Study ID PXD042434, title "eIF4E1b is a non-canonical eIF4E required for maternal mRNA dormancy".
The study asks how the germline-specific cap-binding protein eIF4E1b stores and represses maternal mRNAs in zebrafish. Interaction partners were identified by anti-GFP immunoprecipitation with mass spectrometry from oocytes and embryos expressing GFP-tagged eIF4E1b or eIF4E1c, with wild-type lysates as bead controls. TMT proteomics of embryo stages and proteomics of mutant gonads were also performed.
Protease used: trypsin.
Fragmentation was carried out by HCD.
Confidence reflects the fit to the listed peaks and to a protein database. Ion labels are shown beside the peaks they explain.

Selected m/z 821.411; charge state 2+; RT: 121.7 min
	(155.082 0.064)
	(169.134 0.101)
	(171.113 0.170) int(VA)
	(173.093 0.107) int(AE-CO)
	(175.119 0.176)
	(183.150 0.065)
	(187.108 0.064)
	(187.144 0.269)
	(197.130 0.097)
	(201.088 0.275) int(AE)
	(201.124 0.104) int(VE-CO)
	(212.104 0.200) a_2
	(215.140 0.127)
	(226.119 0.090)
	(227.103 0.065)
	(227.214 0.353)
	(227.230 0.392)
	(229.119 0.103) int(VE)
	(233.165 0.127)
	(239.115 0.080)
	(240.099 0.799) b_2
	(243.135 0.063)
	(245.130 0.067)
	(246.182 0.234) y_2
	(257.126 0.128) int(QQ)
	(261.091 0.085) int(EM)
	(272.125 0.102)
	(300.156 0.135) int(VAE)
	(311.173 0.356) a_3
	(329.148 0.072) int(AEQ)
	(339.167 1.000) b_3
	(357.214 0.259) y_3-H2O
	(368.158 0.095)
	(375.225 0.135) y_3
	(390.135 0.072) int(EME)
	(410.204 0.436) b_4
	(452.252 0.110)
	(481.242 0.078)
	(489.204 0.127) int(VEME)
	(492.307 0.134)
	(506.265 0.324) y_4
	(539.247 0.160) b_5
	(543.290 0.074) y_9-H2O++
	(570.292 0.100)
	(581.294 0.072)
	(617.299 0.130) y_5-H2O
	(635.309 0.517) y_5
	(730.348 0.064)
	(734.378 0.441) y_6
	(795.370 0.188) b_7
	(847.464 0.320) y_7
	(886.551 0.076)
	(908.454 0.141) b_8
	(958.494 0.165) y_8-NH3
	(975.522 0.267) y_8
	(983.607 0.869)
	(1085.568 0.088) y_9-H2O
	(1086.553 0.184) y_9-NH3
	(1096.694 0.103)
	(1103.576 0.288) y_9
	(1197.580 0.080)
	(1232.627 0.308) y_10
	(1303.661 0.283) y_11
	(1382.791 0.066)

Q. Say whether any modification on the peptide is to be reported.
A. Yes, namely cyclisation to pyroglutamate on the N-terminus.

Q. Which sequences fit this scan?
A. {"[Gln->pyro-Glu]-QQVAEQQLVEMEVK": "99%"}

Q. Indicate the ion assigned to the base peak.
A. You are looking at b_3 at m/z 339.167, which corresponds to the first 3 residues (QQV), charge 1+.

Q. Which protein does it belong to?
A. Myosin-9 isoform X1 (myh9b, A0AC58J082), residues 864 to 877.

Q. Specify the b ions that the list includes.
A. b2, b3, b4, b5, b7 and b8.

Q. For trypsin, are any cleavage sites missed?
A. No.